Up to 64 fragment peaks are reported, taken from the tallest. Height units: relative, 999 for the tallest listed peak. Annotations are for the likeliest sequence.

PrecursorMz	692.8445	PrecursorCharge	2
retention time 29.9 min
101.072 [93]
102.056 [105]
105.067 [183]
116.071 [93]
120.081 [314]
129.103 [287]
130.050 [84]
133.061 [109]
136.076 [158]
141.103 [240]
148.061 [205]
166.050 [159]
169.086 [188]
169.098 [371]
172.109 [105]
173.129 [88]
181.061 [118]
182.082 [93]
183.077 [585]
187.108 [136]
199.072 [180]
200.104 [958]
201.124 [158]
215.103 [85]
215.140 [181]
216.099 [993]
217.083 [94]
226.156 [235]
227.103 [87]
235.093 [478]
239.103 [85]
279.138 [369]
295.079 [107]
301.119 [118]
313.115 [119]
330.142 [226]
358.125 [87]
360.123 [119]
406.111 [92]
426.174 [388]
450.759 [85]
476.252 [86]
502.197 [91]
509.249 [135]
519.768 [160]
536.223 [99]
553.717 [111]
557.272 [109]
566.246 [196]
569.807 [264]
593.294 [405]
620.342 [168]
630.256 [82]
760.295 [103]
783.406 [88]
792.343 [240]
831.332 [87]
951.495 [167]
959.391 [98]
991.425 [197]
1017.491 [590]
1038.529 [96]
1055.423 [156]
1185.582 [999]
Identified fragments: 148.061 (y1), 235.093 (y2), 566.246 (y5), 792.343 (y7), 1017.491 (y9), 509.249 (y9²⁺), 1185.582 (y11), 593.294 (y11²⁺), 200.104 (b2), 130.050 (y1-H2O), 217.083 (y2-H2O), 183.077 (b2-NH3), 172.109 (a2), 620.342 (int(PAPKPE)), 101.072 (Imm-Q), 102.056 (Imm-E), 120.081 (Imm-F)
Potential peptides:
#1 AQPAPKPEPSFSE - 0.99
Modifications: none
Formula: C62H93N15O21
Order not fixed by the main ion series: A1-Q2, P3-A4, P5-K6, P7-E8, P9-F11

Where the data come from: The sample analysed here came from Mus musculus. The sample: material: brain; strain: C57BL/KS; genotype: Lepr db/+; health: lean control; time: age 15 weeks. No protease step here; the peptides were measured undigested. The data were collected using HCD fragmentation.